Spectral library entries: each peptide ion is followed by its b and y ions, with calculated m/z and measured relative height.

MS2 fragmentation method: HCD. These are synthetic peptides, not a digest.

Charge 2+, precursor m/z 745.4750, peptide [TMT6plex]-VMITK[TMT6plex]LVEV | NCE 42
329.239	100	b1
460.279	99	b2
516.338	74	b5^2+
572.880	81	b6^2+
573.363	83	b3
622.414	34	b7^2+
674.411	42	b4
686.936	18	b8^2+
816.539	22	y5
917.587	28	y6
1161.711	15	y8

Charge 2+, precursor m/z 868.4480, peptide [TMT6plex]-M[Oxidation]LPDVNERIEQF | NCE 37
166.086	5	y1
294.145	4	y2
377.206	31	b1
490.290	17	b2
600.816	3	b8^2+
623.807	2	y10^2+
692.373	24	y5
702.369	16	b4
721.879	5	b10^2+
785.908	2	b11^2+
801.438	21	b5
821.415	6	y6
915.481	4	b6
935.458	11	y7
1034.526	90	y8
1044.523	3	b7
1149.553	9	y9
1200.624	4	b8
1246.606	100	y10
1359.690	35	y11
1442.751	19	b10

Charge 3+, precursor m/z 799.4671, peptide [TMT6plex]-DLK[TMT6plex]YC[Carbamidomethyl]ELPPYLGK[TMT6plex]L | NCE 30
345.197	3	b1
408.273	2	b3^2+
458.281	2	b2
460.294	5	y6^2+
489.360	2	y2
489.805	4	b4^2+
508.821	69	y7^2+
546.381	11	y3
565.363	1	y8^2+
569.820	4	b5^2+
634.341	57	b6^2+
659.465	7	y4
690.883	100	b7^2+
739.410	23	b8^2+
822.529	7	y5
869.468	4	b10^2+
919.581	20	y6
926.010	3	b11^2+
970.060	2	y12^2+
978.602	1	b4
1016.634	43	y7
1026.602	3	y13^2+
1129.718	3	y8
1267.676	7	b6
1380.760	12	b7

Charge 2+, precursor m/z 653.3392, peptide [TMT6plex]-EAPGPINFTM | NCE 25
150.058	11	y1
251.106	80	y2
398.174	17	y3
430.250	81	b2
584.324	78	b4
794.461	93	b6
876.428	17	y8
908.504	100	b7
1055.572	41	b8

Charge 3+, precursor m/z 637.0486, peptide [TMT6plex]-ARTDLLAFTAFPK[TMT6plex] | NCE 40
229.158	3	b2^2+
237.168	13	y2^2+
301.207	8	b1
310.702	3	y3^2+
337.195	42	b4^2+
376.276	28	y1
393.737	12	b5^2+
450.279	18	b6^2+
473.328	100	y2
485.798	27	b7^2+
559.332	21	b8^2+
609.856	10	b9^2+
620.397	13	y3
645.374	10	b10^2+
673.383	9	b4
691.434	6	y4
786.467	5	b5
792.482	7	y5
899.551	6	b6
939.550	3	y6
970.588	11	b7
1010.587	2	y7
1117.657	6	b8

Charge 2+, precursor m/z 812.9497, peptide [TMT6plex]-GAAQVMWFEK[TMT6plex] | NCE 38
287.192	21	b1
358.229	36	b2
376.276	65	y1
429.266	36	b3
505.318	34	y2
557.324	100	b4
652.387	40	y3
656.393	72	b5
787.433	67	b6
838.466	36	y4
969.507	30	y5
973.513	22	b7
1068.575	14	y6
1120.581	10	b8
1196.634	5	y7
1249.624	7	b9
1267.671	7	y8

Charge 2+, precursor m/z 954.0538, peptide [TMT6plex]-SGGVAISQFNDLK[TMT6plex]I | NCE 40
317.202	19	b1
374.224	13	b2
431.245	46	b3
489.360	47	y2
530.314	61	b4
601.351	100	b5
602.444	47	y3
714.435	37	b6
717.471	8	y4
801.467	18	b7
831.514	8	y5
888.506	5	b13^2+
929.525	13	b8
978.582	10	y6
1076.594	5	b9
1106.641	3	y7
1190.637	2	b10
1193.673	10	y8
1305.664	14	b11

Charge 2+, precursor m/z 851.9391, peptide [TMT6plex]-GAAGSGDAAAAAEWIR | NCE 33
175.119	67	y1
287.192	33	b1
358.229	44	b2
429.266	44	b3
474.282	44	y3
486.287	22	b4
573.319	11	b5
745.368	100	b7
816.405	22	b8
887.442	33	b9
958.510	100	y9
1029.516	22	b11
1229.596	33	b13
1274.612	11	y13
1345.650	11	y14

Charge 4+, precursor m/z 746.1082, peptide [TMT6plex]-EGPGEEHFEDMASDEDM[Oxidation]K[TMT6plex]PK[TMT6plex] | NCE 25
376.276	7	y1
473.328	14	y2
483.230	100	b7^2+
489.315	43	y4^2+
546.828	7	y5^2+
556.764	50	b8^2+
611.349	21	y6^2+
621.285	50	b9^2+
668.863	7	y7^2+
678.799	71	b10^2+
699.351	36	b5
712.379	43	y8^2+
718.680	29	y14^3+
744.319	21	b11^2+
747.897	43	y9^2+
761.694	43	y15^3+
779.838	36	b12^2+
813.418	43	y10^2+
823.354	7	b13^2+
828.394	43	b6
870.931	50	y11^2+
880.867	21	b14^2+
935.452	71	y12^2+
965.453	14	b7
1002.902	29	b16^2+
1008.987	79	y13^2+